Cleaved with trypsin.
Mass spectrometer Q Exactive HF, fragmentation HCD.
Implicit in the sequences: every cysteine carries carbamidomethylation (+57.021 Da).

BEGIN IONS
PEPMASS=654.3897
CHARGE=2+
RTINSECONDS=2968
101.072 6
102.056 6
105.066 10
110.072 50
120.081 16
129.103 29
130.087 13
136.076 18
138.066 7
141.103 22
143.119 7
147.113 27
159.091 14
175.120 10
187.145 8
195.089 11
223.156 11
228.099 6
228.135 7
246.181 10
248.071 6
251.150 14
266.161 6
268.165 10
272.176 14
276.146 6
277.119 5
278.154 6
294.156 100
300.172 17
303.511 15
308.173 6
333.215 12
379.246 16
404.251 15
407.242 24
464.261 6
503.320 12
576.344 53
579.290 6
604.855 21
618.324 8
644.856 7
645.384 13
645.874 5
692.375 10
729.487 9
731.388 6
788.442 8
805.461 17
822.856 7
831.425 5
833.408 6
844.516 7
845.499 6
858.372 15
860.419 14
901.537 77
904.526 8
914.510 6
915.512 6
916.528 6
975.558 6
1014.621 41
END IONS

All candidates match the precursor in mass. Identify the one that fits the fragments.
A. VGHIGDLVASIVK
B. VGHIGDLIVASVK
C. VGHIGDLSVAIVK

Final answer: B, VGHIGDLIVASVK. Count the b and y ions that match: 13 for A, 19 for B and 13 for C.

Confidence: almost certain, 99%
Peak identities: 110.072 imm(H) | 129.103 a2+ | 130.087 y1-NH3+ | 147.113 y1+ | 195.089 int. GH | 223.156 int. HI-CO | 246.181 y2+ | 251.150 int. HI | 266.161 a3+ | 276.146 b3-H2O+ | 294.156 b3+ | 308.173 int. GHI | 333.215 y3+ | 379.246 a4+ | 404.251 y4+ | 407.242 b4+ | 464.261 b5+ | 503.320 y5+ | 576.344 y11++ | 579.290 b6+ | 604.855 y12++ | 645.384 prec-H2O++ | 645.874 prec-NH3++ | 692.375 b7+ | 729.487 y7+ | 805.461 b8+ | 844.516 y8+ | 901.537 y9+ | 904.526 b9+ | 975.558 b10+ | 1014.621 y10+